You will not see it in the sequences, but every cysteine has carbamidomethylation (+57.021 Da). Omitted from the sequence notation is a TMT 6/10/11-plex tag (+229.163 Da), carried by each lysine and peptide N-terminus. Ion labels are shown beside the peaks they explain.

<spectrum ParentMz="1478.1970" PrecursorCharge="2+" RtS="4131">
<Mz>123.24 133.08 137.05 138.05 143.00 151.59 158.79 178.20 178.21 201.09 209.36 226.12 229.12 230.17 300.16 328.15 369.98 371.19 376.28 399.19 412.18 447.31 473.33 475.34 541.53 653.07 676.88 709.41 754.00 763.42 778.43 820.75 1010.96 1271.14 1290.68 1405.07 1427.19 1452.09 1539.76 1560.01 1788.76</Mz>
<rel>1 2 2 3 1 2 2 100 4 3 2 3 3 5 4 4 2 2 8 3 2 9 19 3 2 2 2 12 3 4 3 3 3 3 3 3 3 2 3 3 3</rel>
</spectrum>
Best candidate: unknown

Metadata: Species of origin: Mus musculus. Conditions of this sample: run type: fraction series; material: liver; genotype: Hlcs floxed; time: 24 h fasted; tmt mix: eGFP-injected control and iCre-injected Hlcs liver knockout; fraction: 19. The proteins had been digested by trypsin. Which instrument and fragmentation? Orbitrap Fusion Lumos and HCD.